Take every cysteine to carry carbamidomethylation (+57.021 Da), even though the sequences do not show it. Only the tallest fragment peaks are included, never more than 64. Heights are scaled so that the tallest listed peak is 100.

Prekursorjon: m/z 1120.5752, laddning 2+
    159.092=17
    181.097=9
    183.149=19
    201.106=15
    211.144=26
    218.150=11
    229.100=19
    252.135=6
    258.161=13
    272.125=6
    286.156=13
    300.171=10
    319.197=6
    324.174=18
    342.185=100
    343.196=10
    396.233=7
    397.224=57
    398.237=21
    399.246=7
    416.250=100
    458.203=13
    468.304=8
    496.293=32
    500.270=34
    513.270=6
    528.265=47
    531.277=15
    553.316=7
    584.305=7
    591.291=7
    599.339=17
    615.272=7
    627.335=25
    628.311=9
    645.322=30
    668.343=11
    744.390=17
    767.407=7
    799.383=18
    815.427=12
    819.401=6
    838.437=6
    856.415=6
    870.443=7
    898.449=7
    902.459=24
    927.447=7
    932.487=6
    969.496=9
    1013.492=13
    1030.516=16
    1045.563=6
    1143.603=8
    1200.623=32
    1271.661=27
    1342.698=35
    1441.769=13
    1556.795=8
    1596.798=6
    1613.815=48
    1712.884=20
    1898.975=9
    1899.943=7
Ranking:
1. MPIWVGDVAAGIQSAVNDPTAK, 0.99
Modifications: none; Elemental formula: C99H158N26O31S; Calculated monoisotopic mass: 2239.1307 Da; Bonds covered: 19 of 21; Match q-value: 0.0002; Neutral mass: 2239.136 Da; Order not fixed by the main ion series: M1-P2, A21-K22
Matched peaks: y4+ 416.250 | b3+ 342.185 | int(PIW) 397.224 | y17+ 1613.815 | b4+ 528.265 | y14+ 1342.698 | a4+ 500.270 | int(PIWV) 496.293 | y12+ 1200.623 | y6+ 645.322 | y13+ 1271.661 | int(PI) 211.144 | b5+ 627.335 | y9+ 902.459 | y4-H2O+ 398.237 | y18+ 1712.884 | int(PI-CO) 183.149 | b2+ 229.100 | b7+ 799.383 | b3-H2O+ 324.174 | y7+ 744.390 | immonium W 159.092 | a5+ 599.339 | y10+ 1030.516 | y5+ 531.277 | a2+ 201.106 | int(WV) 286.156 | y15+ 1441.769 | int(WV-CO) 258.161 | int(WVGD) 458.203 | y10-NH3+ 1013.492 | y8+ 815.427 | y2+ 218.150 | int(PIWVGD) 668.343 | int(IW) 300.171 | b9+ 969.496 | y19+ 1898.975 | y16+ 1556.795 | y11+ 1143.603 | b8+ 898.449 | int(PIWVG) 553.316 | y3+ 319.197 | int(VGD) 272.125 | y5-H2O+ 513.270 | y17-NH3+ 1596.798

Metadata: Organisms in this study: Caenorhabditis elegans and Homo sapiens. The digesting enzyme was trypsin. Fragment spectra were generated by HCD and measured on Q Exactive HF.